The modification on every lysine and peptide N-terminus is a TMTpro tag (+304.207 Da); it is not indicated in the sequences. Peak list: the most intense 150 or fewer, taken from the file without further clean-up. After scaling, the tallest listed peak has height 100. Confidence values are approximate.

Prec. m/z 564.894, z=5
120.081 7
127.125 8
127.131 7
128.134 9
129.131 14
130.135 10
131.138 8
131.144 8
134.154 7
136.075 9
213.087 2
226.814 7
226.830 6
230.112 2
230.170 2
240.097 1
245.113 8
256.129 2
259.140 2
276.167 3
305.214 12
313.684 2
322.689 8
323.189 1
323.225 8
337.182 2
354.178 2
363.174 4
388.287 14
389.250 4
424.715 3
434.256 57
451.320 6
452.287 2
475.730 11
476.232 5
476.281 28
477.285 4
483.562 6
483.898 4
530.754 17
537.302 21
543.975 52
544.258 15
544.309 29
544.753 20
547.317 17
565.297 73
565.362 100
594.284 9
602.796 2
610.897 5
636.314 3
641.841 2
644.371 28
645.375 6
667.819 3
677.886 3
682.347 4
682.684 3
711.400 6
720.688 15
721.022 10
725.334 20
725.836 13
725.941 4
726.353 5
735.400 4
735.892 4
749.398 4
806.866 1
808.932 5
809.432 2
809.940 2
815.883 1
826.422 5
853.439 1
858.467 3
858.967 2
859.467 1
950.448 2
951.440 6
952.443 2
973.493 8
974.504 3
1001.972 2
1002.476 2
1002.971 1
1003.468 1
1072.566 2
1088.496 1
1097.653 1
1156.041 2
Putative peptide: QEFSGDHVFDYKDPASLTR
Match confidence: near certain, 98%
Mods: only the fixed ones | Observed mass: 2819.434 Da | Residues whose order the peaks leave open: Q1-G5, D6-H7, Y11-D13, T18-R19
Annotation: 644.371 y(6), 476.281 y(4), 725.334 b(10)-NH3^2, 544.753 b(7)-NH3^2, 547.317 y(5), 544.258 b(7)-H2O^2, 129.131 tag reporter, 725.836 b(10)-NH3^2 M+1, 305.214 cleaved tag, 130.135 tag reporter, 128.134 tag reporter, 594.284 b(8)-NH3^2, 136.075 Imm-Y, 131.144 tag reporter, 127.125 tag reporter, 322.689 y(6)^2, 131.138 tag reporter, 134.154 tag reporter, 120.081 Imm-F, 127.131 tag reporter, 711.400 internal DYK, 645.375 y(6) M+1, 951.440 b(6)-NH3, 826.422 internal DYKD, 808.932 y(11)^2, 726.353 b(13)^3, 735.400 y(10)^2, 477.285 y(4) M+1, 389.250 y(3), 858.467 y(12)^2, 677.886 y(9)^2, 276.167 y(2), 667.819 b(9)-NH3^2, 602.796 b(8)^2, 259.140 y(2)-NH3, 809.940 y(11)^2 M+2, 952.443 b(6)-NH3 M+1, 256.129 internal PAS, 950.448 b(6)-H2O, 858.967 y(12)^2 M+1, 809.432 y(11)^2 M+1, 313.684 y(6)-H2O^2, 323.189 y(6)^2 M+1, 1088.496 b(7)-NH3, 859.467 y(12)^2 M+2, 853.439 b(5), 806.866 b(11)-NH3^2

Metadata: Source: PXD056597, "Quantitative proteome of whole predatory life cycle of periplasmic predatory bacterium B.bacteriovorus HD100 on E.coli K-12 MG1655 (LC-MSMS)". The sample is from Bdellovibrio bacteriovorus HD100. Conditions of this sample: strain: HD100 and K-12 MG1655; material: cell pellet; genotype: wild type; medium: Ca/HEPES buffer. The enzyme used for digestion was trypsin. MS instrument: Orbitrap Fusion Lumos.